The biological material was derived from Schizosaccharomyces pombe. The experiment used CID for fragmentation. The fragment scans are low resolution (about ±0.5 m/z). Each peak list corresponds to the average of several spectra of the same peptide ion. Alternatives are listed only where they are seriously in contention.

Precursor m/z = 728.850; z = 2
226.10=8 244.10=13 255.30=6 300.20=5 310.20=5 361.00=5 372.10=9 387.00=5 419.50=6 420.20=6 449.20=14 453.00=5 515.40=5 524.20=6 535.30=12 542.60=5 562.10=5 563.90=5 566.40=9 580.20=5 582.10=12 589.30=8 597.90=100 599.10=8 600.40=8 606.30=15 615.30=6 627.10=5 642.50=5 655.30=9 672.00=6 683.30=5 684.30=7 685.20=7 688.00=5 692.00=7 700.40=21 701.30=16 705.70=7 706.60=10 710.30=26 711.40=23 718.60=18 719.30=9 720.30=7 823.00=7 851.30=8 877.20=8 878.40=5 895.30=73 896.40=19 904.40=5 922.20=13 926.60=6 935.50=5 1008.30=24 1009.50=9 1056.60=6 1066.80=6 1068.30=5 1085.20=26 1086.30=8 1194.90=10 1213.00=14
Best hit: FDWLC(cam)EAYKPK
Match confidence: confident, 99%
Formula: C69H97N15O18S; Monoisotopic mass: 1455.6857 Da; Matched intensity: 49%; Organism: Schizosaccharomyces pombe
Peaks accounted for: 244.10 = y2 | 372.10 = y3 | 535.30 = y4 | 606.30 = y5 | 895.30 = y7 | 1008.30 = y8 | 597.90 = y9^2+ | 655.30 = y10^2+ | 449.20 = b3 | 562.10 = b4 | 851.30 = b6 | 922.20 = b7 | 1085.20 = b8 | 226.10 = y2-H2O | 877.20 = y7-H2O | 904.40 = b7-H2O | 896.40 = y7 M+1 | 1086.30 = b8 M+1